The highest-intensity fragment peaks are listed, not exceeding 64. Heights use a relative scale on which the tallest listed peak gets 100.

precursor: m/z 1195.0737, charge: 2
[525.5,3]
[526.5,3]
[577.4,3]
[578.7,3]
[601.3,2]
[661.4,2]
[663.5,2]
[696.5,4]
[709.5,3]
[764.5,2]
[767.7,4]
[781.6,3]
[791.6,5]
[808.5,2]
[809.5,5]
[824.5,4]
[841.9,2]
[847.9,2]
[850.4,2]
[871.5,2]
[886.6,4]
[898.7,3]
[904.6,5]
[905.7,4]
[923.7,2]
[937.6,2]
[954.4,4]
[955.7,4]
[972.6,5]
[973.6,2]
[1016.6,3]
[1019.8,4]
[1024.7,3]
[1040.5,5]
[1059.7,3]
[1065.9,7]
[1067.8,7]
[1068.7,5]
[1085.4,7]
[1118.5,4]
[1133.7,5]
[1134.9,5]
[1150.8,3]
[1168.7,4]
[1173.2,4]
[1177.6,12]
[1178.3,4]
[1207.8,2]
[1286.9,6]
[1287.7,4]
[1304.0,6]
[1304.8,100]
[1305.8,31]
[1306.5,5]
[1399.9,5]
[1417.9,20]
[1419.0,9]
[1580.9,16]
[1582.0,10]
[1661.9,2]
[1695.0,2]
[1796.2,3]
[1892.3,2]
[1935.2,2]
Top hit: MQGYDTLYLPGMDHAGIATQAK(+8)
Estimated probability: 99%
PTMs: a heavy SILAC label on K22 | Chemical formula: C98[13C]6H161N25[15N]2O33S2 | Calculated mass: 2388.1334 Da | Mass error: -0.2 ppm | Protein: Valine--tRNA ligase (valS, A6QHJ8) | Protein positions: 70-91
Ion assignments: b5-H2O (577.4), y14^2 (709.5), y8 (767.7), a7 (781.6), b7-H2O (791.6), b7 (809.5), y9-H2O (886.6), y9 (904.6), b8 (972.6), b8+i (973.6), y10 (1019.8), y11-NH3 (1133.7), y11-NH3+i (1134.9), y11 (1150.8), y12 (1207.8), y13-H2O (1286.9), y13 (1304.8), y13+i (1305.8), y14-H2O (1399.9), y14 (1417.9), y14+i (1419.0), y15 (1580.9), y15+i (1582.0)

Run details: The analysed material came from Staphylococcus aureus subsp. aureus str. Newman. Experimental condition: strain: Newman; material: cells; medium: chemically defined medium without methionine; treatment: methionine addition after methionine deprivation; dose: 10 mM methionine. Enzymatic digestion was performed using trypsin. The fragment scans are low resolution (about ±0.5 m/z).